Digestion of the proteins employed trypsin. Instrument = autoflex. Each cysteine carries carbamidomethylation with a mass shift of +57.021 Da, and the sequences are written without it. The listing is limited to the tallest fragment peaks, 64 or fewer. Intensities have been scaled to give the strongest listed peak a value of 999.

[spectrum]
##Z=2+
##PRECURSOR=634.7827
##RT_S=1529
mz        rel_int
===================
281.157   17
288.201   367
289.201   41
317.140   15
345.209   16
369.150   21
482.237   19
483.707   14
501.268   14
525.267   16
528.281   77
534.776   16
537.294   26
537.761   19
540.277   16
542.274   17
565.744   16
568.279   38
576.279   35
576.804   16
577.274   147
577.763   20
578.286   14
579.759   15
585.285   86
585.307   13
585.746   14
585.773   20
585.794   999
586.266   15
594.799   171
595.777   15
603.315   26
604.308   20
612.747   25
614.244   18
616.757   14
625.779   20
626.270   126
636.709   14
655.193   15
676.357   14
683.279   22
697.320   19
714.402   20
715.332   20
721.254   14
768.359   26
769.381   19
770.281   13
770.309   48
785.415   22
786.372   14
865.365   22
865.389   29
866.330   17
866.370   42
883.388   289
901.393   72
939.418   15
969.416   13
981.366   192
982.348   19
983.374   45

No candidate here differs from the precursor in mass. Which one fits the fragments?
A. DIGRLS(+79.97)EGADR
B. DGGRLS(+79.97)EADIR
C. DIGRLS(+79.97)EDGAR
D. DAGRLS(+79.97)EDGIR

B.

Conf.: 0.99
Assigned peaks: y2 288.201, y5 603.315, y6 770.309, y7 883.388, y10²⁺ 577.274, b8 866.330, b9 981.366, y5-H2O 585.307, y7-H3PO4 785.415, y7-H2O 865.389, y7-NH3 866.370, y10-H3PO4²⁺ 528.281, b4-NH3 369.150, b5-NH3 482.237, b6-H3PO4 568.279, b7-H3PO4 697.320, b8-H3PO4 768.359, prec-H3PO4²⁺ 585.794, prec-H2O²⁺ 625.779, prec-NH3²⁺ 626.270